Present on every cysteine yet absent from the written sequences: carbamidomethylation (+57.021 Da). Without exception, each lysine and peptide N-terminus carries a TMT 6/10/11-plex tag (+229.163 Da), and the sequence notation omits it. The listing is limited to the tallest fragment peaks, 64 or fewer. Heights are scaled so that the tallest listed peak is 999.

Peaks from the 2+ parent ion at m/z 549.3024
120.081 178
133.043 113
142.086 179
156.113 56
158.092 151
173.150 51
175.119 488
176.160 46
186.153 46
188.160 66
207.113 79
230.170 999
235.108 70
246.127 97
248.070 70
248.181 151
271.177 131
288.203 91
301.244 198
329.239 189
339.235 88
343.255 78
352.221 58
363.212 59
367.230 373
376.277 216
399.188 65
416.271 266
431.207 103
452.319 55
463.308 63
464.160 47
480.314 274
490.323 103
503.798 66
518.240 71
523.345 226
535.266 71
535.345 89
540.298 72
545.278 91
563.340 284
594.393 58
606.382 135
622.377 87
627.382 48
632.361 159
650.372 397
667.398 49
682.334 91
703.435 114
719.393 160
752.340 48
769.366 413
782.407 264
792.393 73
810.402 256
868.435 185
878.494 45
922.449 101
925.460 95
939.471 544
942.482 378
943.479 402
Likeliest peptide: VSFSCLR
Assignment confidence: confident, 99%
Modifications: only the fixed ones
Calculated mass: 1096.5902 Da
Precursor mass error: +0.0 ppm
Bonds covered: 6 of 6
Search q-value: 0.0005
Measured neutral mass: 1096.590 Da
Peak annotations:
  120.081 immonium F
  133.043 immonium C(cam)
  158.092 y1-NH3
  175.119 y1
  230.170 cleaved tag
  271.177 y2-NH3
  288.203 y2
  301.244 a1
  329.239 b1
  416.271 b2
  431.207 y3-NH3
  518.240 y4-NH3
  535.266 y4
  535.345 a3
  540.298 p-H2O 2+
  563.340 b3
  622.377 a4
  632.361 b4-H2O
  650.372 b4
  682.334 y5
  752.340 y6-NH3
  769.366 y6
  782.407 a5
  792.393 b5-H2O
  810.402 b5

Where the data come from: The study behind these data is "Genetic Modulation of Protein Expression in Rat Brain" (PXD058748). The sample derives from Rattus norvegicus. Recorded for this sample: material: whole brain. Proteins were cut into peptides with trypsin. Instrument and fragmentation method: Orbitrap Fusion, HCD.